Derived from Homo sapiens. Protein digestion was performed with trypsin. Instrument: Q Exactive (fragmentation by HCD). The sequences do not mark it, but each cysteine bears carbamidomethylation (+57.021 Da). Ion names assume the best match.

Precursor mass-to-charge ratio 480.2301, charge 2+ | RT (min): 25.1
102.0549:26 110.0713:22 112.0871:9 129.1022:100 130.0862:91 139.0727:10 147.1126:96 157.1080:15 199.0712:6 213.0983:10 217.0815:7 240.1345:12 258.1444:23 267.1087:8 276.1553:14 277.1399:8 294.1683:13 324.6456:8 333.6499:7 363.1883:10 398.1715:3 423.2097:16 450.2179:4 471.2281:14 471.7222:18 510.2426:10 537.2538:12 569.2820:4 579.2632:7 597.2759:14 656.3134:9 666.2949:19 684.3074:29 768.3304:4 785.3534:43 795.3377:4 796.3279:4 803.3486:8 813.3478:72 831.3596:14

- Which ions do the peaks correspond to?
  y1 +K	147.11
y2 +E	276.16
y3 +S	363.19
y4 +S	450.22
y5 +S	537.25
y6 +E	666.29
y6++	333.65
y7 +H	803.35
b2 +RH	294.17
b3 +E	423.21
b4 +S	510.24
b5 +S	597.28
b6 +S	684.31
b7 +E	813.35
y1-H2O	129.10
y1-NH3	130.09
y2-H2O	258.14
y6-H2O++	324.65
b2-NH3	277.14
b5-H2O	579.26
b7-H2O	795.34
b7-NH3	796.33
b7-H2O++	398.17
a5	569.28
a6	656.31
a7	785.35
parent-H2O++	471.23
parent-NH3++	471.72
int ES-H2O	199.07
int ES	217.08
int HE	267.11
Imm-E	102.05
Imm-H	110.07
Imm-R-NH3	112.09

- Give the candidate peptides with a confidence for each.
  1. RHESSSEK: very strong, 99%

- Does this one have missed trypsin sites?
  n = 1; after R1.

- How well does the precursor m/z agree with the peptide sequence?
  The calculated m/z equals 480.2307; accordingly, the error equals -1.2 ppm.

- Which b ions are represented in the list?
  b2, b3, b4, b5, b6 and b7.

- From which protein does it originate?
  Filaggrin (FLG, P20930), residues 151 to 158.